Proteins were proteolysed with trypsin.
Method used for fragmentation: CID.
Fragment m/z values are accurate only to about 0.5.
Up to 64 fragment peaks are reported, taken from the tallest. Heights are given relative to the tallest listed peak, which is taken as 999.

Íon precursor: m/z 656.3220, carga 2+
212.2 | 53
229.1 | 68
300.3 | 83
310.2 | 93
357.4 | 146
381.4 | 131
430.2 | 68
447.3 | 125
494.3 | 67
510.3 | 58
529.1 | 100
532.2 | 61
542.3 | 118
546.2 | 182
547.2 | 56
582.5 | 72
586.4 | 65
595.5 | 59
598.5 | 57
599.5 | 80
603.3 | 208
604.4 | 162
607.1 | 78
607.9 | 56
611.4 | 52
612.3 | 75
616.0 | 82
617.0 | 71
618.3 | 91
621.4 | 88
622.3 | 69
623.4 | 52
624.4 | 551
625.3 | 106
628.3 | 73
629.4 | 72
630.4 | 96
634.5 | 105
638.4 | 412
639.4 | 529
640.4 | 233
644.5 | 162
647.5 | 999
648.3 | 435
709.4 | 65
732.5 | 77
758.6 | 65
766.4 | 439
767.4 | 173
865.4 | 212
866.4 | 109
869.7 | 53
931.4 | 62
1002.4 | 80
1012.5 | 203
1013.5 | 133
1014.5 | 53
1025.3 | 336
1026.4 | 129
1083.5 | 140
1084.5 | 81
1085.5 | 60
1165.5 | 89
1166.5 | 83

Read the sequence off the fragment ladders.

Precursor m/z 656.3220, charge 2+, neutral mass 1310.629 Da.

The y ladder begins at 19.018 (water plus a proton) and is read from the C-terminus:
y2 310.2: +291.2 = a gap (could be C(+57.02) + M, or K/Q + Y, in either order)
y3 381.4: +71.2 = A
y4 494.3: +112.9 = L/I
y6 709.4: +215.1 = a gap (could be K/Q + S, or N + T, in either order)
y7 766.4: +57.0 = G
y8 865.4: +99.0 = V
y9 1012.5: +147.1 = possibly F, or M(+15.99)
y10 1083.5: +71.0 = A
Delta mass, final y ion to intact peptide (MH+): 228.1 = a gap (could be D + L/I, or E + V, or M + P, or N + N, in either order)

Series: b; read from: N-terminus; start: a proton (1.007):
b2 229.1: +228.1 = a gap (could be D + L/I, or E + V, or M + P, or N + N, in either order)
b3 300.3: +71.2 = A
b4 447.3: +147.0 = possibly F, or M(+15.99)
b5 546.2: +98.9 = V
b6 603.3: +57.1 = G
b ion 931.4: +328.1 = an unread stretch
b ion 1002.4: +71.0 = A
b ion 1165.5: +163.1 = Y
Gap from the last b ion to MH+ - H2O: 128.1 = K/Q

What the steps support is <gap 228.1>A<gap 147.0>VG<gap 215.1>LAY(K/Q); they leave the rest open. I and L are not distinguished.

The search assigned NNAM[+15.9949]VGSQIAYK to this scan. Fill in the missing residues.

228.1 Da is NN, whose residues add up to 228.086.
147.0 Da is M[+15.9949], whose residues add up to 147.035.
215.1 Da is SQ, whose residues add up to 215.091.
The whole peptide comes to 1310.629 Da, against 1310.629 measured.

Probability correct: 99%
Peaks accounted for: 212.2 = b2-NH3, 229.1 = b2, 300.3 = b3, 310.2 = y2, 381.4 = y3, 430.2 = b4-NH3, 447.3 = b4, 494.3 = y4, 529.1 = b5-NH3, 542.3 = y10(2+), 546.2 = b5, 547.2 = b5 isotope, 599.5 = y11(2+), 603.3 = b6, 647.5 = prec-H2O(2+), 709.4 = y6, 766.4 = y7, 767.4 = y7 isotope, 865.4 = y8, 866.4 = y8 isotope, 931.4 = b9, 1002.4 = b10, 1012.5 = y9, 1013.5 = y9 isotope, 1083.5 = y10, 1084.5 = y10 isotope, 1165.5 = b11, 1166.5 = b11 isotope